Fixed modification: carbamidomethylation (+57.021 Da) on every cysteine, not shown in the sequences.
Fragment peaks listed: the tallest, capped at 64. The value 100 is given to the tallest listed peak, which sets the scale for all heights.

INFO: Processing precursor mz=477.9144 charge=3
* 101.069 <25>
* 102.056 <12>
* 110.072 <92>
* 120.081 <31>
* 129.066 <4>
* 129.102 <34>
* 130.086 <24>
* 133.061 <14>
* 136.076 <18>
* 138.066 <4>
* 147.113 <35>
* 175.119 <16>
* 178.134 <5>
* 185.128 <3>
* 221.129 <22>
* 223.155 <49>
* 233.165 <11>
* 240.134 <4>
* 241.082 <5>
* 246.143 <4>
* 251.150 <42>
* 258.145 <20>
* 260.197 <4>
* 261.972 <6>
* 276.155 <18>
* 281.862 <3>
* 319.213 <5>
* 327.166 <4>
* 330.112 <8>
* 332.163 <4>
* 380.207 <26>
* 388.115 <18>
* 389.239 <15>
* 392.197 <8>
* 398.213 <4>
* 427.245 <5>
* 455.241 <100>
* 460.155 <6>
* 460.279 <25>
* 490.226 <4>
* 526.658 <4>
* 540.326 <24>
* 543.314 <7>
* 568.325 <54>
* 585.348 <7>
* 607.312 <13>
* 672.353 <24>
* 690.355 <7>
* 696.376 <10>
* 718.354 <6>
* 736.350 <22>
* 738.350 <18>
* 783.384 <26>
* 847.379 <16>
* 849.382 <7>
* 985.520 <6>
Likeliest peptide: HLFGLQEM(ox)ALEK, probability 99%
Modified residues: oxidation on M8
Calculated monoisotopic mass: 1430.7228 Da
Error: -1.0 ppm
Cleavages seen: 10 of 11
Peak labels:
immonium Q	101.069
immonium E	102.056
immonium H	110.072
immonium F	120.081
y1-H2O	129.102
y1-NH3	130.086
y1	147.113
int AL	185.128
a2	223.155
b2	251.150
y2-H2O	258.145
y2	276.155
int M(ox)AL	332.163
b3-H2O	380.207
y3	389.239
b3	398.213
a4	427.245
b4	455.241
y4	460.279
a5	540.326
y5-CH4SO	543.314
b5	568.325
y5	607.312
y6-CH4SO	672.353
b6	696.376
y6-H2O	718.354
y6	736.350
y7-NH3	847.379

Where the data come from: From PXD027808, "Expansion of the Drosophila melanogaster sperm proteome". The sample under study is from Drosophila melanogaster. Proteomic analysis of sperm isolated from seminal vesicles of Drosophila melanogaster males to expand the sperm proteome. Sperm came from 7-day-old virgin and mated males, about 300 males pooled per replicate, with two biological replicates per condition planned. Sample details: strain: w1118; material: sperm from seminal vesicles; time: 7 days old; medium: cornmeal medium. Proteolysis was carried out with trypsin. The instrument used was Q Exactive.